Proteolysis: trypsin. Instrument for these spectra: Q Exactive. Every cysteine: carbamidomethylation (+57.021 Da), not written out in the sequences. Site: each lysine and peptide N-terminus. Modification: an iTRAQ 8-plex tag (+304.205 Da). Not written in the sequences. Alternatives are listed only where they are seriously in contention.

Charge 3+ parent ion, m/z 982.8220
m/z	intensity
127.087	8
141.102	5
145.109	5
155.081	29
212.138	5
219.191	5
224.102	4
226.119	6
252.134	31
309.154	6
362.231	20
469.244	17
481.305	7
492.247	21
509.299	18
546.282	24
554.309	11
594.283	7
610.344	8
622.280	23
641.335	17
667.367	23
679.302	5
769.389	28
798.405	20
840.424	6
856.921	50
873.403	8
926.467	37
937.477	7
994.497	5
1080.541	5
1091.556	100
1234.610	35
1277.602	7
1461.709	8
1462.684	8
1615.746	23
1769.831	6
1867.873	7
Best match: GFTGMQGPPGPPGPSGEPGPAGASGPAGPR [99%]
Chemical formula: C121[13C]7H196N37[15N]O40S | Calculated monoisotopic mass: 2945.4397 Da | Mass error: +1.5 ppm | Share of listed intensity explained: 85% | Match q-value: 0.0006 | Protein match: Collagen type I alpha 1 (COLlA1, E2GK07) | Precursor neutral mass: 2945.444 Da | Order taken from the database: G7-P8, P12-G13, P14-S15, G16-E17, G22-A23, G25-R30
What each peak is: 127.087 (GP-CO internal); 155.081 (GP internal); 226.119 (GPA internal); 252.134 (GPP internal); 309.154 (GPPG internal); 362.231 (b1); 469.244 (y11^2); 481.305 (a2); 509.299 (b2); 546.282 (y13^2); 554.309 (y6); 610.344 (b3); 641.335 (y7); 667.367 (b4); 769.389 (y9); 798.405 (b5); 840.424 (y10); 856.921 (y20^2); 926.467 (b6); 937.477 (y11); 994.497 (y12); 1080.541 (b8); 1091.556 (y13); 1234.610 (b10); 1277.602 (y15); 1461.709 (y17); 1615.746 (y19); 1769.831 (y21)